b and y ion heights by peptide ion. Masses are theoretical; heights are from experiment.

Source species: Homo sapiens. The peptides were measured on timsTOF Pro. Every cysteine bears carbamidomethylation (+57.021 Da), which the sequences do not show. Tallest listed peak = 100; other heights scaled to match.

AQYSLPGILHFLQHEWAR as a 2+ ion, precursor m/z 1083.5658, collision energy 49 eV
(1605.854, 37) (b14+)
(1603.849, 33) (y13+)
(1336.691, 18) (y10+)
(1223.607, 31) (y9+)
(1086.548, 61) (y8+)
(939.480, 69) (y7+)
(826.395, 90) (y6+)
(717.357, 34) (b7+)
(698.337, 31) (y5+)
(563.282, 55) (b5+)
(561.278, 21) (y4+)
(450.198, 85) (b4+)
(432.235, 61) (y3+)
(363.166, 94) (b3+)
(246.156, 100) (y2+)

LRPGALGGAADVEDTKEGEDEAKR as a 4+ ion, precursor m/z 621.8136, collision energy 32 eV
(1505.708, 10) (y13+)
(1277.597, 11) (y11+)
(1162.570, 19) (y10+)
(1078.600, 11) (b12+)
(1061.522, 21) (y9+)
(1059.501, 12) (y21++)
(991.477, 30) (b20++)
(979.532, 11) (b11+)
(938.930, 36) (y18++)
(933.427, 35) (y8+)
(910.419, 17) (y17++)
(881.908, 30) (y16++)
(864.505, 31) (b10+)
(846.390, 12) (y15++)
(810.871, 47) (y14++)
(804.385, 25) (y7+)
(793.468, 40) (b9+)
(753.358, 51) (y13++)
(747.363, 21) (y6+)
(722.431, 59) (b8+)
(703.823, 24) (y12++)
(665.409, 28) (b7+)
(639.302, 27) (y11++)
(618.321, 25) (y5+)
(608.388, 35) (b6+)
(604.325, 72) (b13++)
(581.789, 16) (y10++)
(531.265, 25) (y9++)
(503.294, 28) (y4+)
(495.304, 59) (b5+)
(490.270, 100) (b11++)
(432.756, 36) (b10++)
(424.267, 13) (b4+)
(397.238, 18) (b9++)
(374.251, 18) (y3+)
(361.719, 14) (b8++)
(333.208, 46) (b7++)
(270.192, 14) (b2+)

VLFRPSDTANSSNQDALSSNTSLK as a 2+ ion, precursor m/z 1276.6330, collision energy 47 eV
(1277.633, 100) (y12+)
(1275.633, 12) (b12+)
(849.468, 4) (y8+)
(815.441, 13) (b7+)
(736.384, 4) (y7+)
(516.329, 13) (b4+)

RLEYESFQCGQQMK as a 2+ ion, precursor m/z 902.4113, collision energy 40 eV
(1213.531, 31) (b9+)
(925.441, 71) (b7+)
(778.373, 32) (b6+)
(751.323, 81) (y6+)
(691.341, 61) (b5+)
(591.292, 100) (y5+)
(406.212, 60) (y3+)
(399.235, 43) (b3+)
(278.153, 35) (y2+)

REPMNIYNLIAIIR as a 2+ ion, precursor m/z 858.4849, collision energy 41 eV
(1559.861, 56) (y13+)
(1244.646, 68) (b10+)
(1131.562, 51) (b9+)
(1018.477, 38) (b8+)
(975.599, 62) (y8+)
(904.435, 60) (b7+)
(741.371, 90) (b6+)
(585.408, 33) (y5+)
(472.324, 90) (y4+)
(288.203, 41) (y2+)
(286.151, 100) (b2+)

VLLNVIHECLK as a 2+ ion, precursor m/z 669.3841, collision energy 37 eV
(1191.655, 33) (b10+)
(1125.609, 9) (y9+)
(1012.524, 46) (y8+)
(918.541, 44) (b8+)
(898.482, 42) (y7+)
(799.413, 100) (y6+)
(686.329, 69) (y5+)
(549.270, 17) (y4+)
(539.355, 28) (b5+)
(440.287, 62) (b4+)
(420.228, 43) (y3+)
(260.197, 46) (y2+)

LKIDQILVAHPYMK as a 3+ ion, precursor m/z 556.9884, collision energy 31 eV
(845.434, 8) (y7+)
(824.524, 36) (b7+)
(746.365, 34) (y6+)
(711.440, 36) (b6+)
(675.328, 27) (y5+)
(598.356, 58) (b5+)
(538.269, 100) (y4+)
(441.217, 46) (y3+)
(355.270, 20) (b3+)
(299.682, 46) (b5++)
(278.153, 44) (y2+)

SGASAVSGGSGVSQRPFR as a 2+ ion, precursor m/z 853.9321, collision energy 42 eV
(1333.697, 46) (y13+)
(946.522, 56) (y8+)
(703.400, 21) (y5+)
(560.267, 21) (b7+)
(473.235, 88) (b6+)
(419.240, 77) (y3+)
(374.167, 92) (b5+)
(303.130, 100) (b4+)

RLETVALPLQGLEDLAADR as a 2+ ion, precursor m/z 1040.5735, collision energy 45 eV
(1087.538, 38) (y10+)
(783.472, 41) (b7+)
(670.388, 75) (b6+)
(545.304, 100) (y5+)
(500.283, 80) (b4+)
(361.183, 16) (y3+)

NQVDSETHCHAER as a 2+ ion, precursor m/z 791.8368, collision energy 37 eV
(1408.555, 28) (b12+)
(1241.496, 57) (y10+)
(1126.469, 51) (y9+)
(1071.416, 32) (b9+)
(1039.437, 89) (y8+)
(911.385, 12) (b8+)
(910.395, 36) (y7+)
(809.347, 74) (y6+)
(774.326, 94) (b7+)
(673.279, 24) (b6+)
(672.288, 66) (y5+)
(512.258, 27) (y4+)
(457.204, 44) (b4+)
(375.199, 35) (y3+)
(342.177, 49) (b3+)
(304.162, 100) (y2+)
(243.109, 75) (b2+)

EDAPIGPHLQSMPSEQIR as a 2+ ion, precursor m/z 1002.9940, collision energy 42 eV
(1479.737, 53) (y13+)
(1276.599, 33) (b12+)
(1188.604, 51) (y10+)
(1075.520, 63) (y9+)
(1058.526, 82) (b10+)
(947.461, 55) (y8+)
(930.468, 51) (b9+)
(860.429, 100) (y7+)
(817.384, 13) (b8+)
(729.389, 76) (y6+)
(583.272, 82) (b6+)
(526.251, 60) (b5+)
(316.114, 53) (b3+)
(245.077, 82) (b2+)

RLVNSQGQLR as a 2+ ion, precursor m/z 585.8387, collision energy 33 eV
(1014.569, 71) (y9+)
(996.559, 17) (b9+)
(901.485, 100) (y8+)
(883.474, 58) (b8+)
(802.417, 59) (y7+)
(755.416, 62) (b7+)
(698.394, 38) (b6+)
(688.374, 74) (y6+)
(601.342, 50) (y5+)
(570.336, 36) (b5+)
(483.304, 64) (b4+)
(473.283, 50) (y4+)
(270.192, 38) (b2+)

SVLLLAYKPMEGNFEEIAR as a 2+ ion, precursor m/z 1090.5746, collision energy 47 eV
(1654.789, 12) (y14+)
(1583.752, 5) (y13+)
(1420.689, 27) (y12+)
(1292.594, 24) (y11+)
(1245.691, 15) (b11+)
(1195.541, 11) (y10+)
(1116.649, 18) (b10+)
(1064.501, 14) (y9+)
(985.608, 12) (b9+)
(935.458, 23) (y8+)
(888.555, 26) (b8+)
(764.394, 24) (y6+)
(760.460, 59) (b7+)
(617.325, 29) (y5+)
(597.397, 91) (b6+)
(526.360, 56) (b5+)
(488.283, 52) (y4+)
(413.276, 100) (b4+)
(359.240, 38) (y3+)
(300.192, 67) (b3+)
(246.156, 11) (y2+)
(187.108, 45) (b2+)

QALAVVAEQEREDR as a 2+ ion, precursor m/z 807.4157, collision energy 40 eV
(1324.686, 50) (b12+)
(1131.539, 74) (y9+)
(1032.470, 11) (y8+)
(832.391, 24) (y6+)
(582.361, 11) (b6+)
(575.290, 43) (y4+)
(483.293, 100) (b5+)
(419.188, 46) (y3+)
(384.224, 35) (b4+)
(313.187, 45) (b3+)
(290.146, 32) (y2+)